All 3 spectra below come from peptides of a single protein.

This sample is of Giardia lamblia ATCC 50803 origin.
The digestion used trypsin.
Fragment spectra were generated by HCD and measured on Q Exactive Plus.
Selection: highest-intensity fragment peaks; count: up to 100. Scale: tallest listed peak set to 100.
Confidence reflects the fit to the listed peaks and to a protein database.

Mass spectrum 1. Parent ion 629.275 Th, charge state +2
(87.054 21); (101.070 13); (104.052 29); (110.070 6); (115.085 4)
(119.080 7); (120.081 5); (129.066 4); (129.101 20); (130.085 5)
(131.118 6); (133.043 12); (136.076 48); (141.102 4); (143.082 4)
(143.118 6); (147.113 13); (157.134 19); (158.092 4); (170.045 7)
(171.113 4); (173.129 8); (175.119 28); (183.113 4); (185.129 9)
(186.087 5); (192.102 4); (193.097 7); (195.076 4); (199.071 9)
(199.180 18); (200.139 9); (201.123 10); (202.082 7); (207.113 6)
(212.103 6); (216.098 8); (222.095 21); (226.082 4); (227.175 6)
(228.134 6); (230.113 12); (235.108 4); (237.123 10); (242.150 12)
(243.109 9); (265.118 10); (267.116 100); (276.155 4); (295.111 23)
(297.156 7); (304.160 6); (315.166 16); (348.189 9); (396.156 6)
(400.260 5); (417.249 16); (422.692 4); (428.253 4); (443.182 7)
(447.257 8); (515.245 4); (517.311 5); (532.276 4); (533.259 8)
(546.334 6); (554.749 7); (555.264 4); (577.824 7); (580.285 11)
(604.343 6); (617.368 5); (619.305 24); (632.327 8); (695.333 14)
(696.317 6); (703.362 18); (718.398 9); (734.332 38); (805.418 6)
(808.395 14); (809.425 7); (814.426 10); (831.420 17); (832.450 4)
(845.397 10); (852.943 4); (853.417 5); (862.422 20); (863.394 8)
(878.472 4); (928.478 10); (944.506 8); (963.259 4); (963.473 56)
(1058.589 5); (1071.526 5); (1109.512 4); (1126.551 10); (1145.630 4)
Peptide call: MYTQDSDLER, very strong
Ions assigned:
immonium Q: 101.07
immonium M: 104.05
immonium Y: 136.08
y1-NH3: 158.09
y1: 175.12
a2: 267.12
b2: 295.11
y2: 304.16
b3: 396.16
y3: 417.25
y7-H2O++: 422.69
y4-NH3: 515.25
y4: 532.28
y9-H2O++: 554.75
y5: 619.31
y6: 734.33

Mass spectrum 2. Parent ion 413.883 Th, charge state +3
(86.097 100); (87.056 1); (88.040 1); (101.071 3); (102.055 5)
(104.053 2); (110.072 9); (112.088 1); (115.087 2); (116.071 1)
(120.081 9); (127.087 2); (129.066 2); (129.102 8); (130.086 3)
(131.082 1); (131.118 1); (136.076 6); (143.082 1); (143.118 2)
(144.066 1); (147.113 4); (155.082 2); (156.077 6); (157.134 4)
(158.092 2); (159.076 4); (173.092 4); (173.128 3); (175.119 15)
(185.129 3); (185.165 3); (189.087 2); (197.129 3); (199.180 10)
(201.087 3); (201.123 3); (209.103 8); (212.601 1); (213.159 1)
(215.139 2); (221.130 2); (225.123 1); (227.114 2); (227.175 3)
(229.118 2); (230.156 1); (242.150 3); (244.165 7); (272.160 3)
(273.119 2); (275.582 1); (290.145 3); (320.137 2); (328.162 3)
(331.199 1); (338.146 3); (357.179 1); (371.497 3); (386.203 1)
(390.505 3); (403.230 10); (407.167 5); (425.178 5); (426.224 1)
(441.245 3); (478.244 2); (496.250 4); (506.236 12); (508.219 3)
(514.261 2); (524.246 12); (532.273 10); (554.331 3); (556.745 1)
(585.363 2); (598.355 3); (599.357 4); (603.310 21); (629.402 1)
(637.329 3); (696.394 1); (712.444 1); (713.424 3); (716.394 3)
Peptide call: HAESVIAELDR, very strong
Ions assigned:
immonium L/I: 86.10
immonium D: 88.04
immonium E: 102.06
immonium H: 110.07
immonium R-NH3: 112.09
int IA-CO: 157.13
y1-NH3: 158.09
int AE-CO: 173.09
y1: 175.12
int IA: 185.13
int VI-CO: 185.17
int AE: 201.09
int LD-CO: 201.12
b2: 209.10
int VI: 213.16
int LD: 229.12
y2-NH3: 273.12
y2: 290.15
b3-H2O: 320.14
b3: 338.15
y3-NH3: 386.20
y3: 403.23
b4-H2O: 407.17
b4: 425.18
a5: 496.25
b5-H2O: 506.24
y4-H2O: 514.26
b5: 524.25
y4: 532.27
y5: 603.31
b6: 637.33
y6: 716.39

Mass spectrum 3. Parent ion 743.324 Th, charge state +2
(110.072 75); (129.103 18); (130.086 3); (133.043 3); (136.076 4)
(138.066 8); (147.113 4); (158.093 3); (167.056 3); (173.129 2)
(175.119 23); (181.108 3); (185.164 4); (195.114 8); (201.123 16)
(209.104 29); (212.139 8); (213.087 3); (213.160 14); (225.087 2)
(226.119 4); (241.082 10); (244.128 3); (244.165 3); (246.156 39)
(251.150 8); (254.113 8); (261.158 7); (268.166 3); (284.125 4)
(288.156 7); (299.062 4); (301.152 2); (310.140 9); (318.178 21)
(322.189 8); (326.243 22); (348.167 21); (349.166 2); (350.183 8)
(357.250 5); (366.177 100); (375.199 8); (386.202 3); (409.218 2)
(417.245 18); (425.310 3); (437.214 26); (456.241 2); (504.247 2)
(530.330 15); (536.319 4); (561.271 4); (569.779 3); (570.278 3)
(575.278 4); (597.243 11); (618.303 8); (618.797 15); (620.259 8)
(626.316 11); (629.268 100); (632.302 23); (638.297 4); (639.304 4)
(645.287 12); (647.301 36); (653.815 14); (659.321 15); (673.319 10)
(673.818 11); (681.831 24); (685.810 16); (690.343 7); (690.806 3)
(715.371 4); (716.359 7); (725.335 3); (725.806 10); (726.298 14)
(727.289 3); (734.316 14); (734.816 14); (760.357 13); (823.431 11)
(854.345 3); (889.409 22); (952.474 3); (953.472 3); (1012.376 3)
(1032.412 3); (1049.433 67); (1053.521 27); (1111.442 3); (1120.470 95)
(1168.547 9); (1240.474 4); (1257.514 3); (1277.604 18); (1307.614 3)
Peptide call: DLHAC(cam)EQGAEEAR, very strong
Ions assigned:
immonium H: 110.07
immonium C(cam): 133.04
y1-NH3: 158.09
y1: 175.12
int HA-CO: 181.11
a2: 201.12
int HA: 209.10
y2: 246.16
int LH: 251.15
int LHA: 322.19
b3-H2O: 348.17
b3: 366.18
y3: 375.20
a4: 409.22
b4: 437.21
y4: 504.25
y5: 575.28
b5: 597.24
y11-H2O++: 620.26
y11++: 629.27
y6: 632.30
y12++: 685.81
prec-H2O++: 734.32
prec-NH3++: 734.82
y7: 760.36
b7: 854.35
y8: 889.41
y9-NH3: 1032.41
y9: 1049.43
b10: 1111.44
y10: 1120.47
y11: 1257.51

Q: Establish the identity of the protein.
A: Ankyrin repeat protein 1 (GL50803_00113622, A8BKY7, Giardia intestinalis).